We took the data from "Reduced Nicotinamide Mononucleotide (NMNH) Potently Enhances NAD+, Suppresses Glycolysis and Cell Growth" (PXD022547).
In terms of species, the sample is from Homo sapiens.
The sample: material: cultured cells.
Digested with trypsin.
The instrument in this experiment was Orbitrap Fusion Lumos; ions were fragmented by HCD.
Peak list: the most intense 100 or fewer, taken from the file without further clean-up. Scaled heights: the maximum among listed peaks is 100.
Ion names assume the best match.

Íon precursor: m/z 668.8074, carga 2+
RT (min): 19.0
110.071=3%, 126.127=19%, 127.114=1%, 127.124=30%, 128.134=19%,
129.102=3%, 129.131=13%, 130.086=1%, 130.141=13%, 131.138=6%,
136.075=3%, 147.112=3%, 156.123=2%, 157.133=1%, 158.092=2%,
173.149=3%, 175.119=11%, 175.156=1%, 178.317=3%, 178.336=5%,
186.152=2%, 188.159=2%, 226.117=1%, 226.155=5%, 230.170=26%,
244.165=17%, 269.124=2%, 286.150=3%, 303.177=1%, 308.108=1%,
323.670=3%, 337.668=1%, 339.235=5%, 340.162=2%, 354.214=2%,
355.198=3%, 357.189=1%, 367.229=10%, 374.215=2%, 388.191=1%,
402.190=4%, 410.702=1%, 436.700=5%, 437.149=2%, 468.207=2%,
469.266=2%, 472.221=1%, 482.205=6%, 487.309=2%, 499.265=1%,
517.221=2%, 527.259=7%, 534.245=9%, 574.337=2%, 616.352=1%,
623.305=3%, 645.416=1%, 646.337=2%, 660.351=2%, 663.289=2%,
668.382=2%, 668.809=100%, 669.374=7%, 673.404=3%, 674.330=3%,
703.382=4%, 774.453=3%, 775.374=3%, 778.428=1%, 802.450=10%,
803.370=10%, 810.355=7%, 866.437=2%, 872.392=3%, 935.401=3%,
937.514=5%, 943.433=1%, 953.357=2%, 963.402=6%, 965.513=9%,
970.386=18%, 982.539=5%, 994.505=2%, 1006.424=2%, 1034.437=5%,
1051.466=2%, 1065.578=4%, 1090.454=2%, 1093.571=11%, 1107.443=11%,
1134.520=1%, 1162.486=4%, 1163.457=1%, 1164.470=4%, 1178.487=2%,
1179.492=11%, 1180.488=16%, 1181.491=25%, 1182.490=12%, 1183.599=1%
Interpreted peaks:
110.071: imm. H
126.127: reporter
127.124: reporter
128.134: reporter
129.131: reporter
130.141: reporter
131.138: reporter
158.092: y1-NH3
175.119: y1
230.170: cleaved tag
286.150: y2-NH3
303.177: y2
339.235: a1
357.189: y3-NH3
367.229: b1
374.215: y3
402.190: b4++
437.149: internal C[Carbamidomethyl]FE
482.205: b5++
499.265: a2
517.221: y4-NH3
527.259: b2
534.245: y4
646.337: a3
663.289: y5
668.809: p++
674.330: b3
775.374: a4
803.370: b4
810.355: y6
935.401: a5
953.357: y7-NH3
963.402: b5
970.386: y7
1034.437: b6
1162.486: b7
Rank 1: [TMT6plex]-HC[Carbamidomethyl]FEC[Carbamidomethyl]AQR
ID confidence: very high, 99%
PTMs: a TMT 6/10/11-plex tag on the N-terminus, carbamidomethylation on C2 and carbamidomethylation on C5 | Share of listed intensity explained: 58% | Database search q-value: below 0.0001 | Measured neutral mass: 1335.600 Da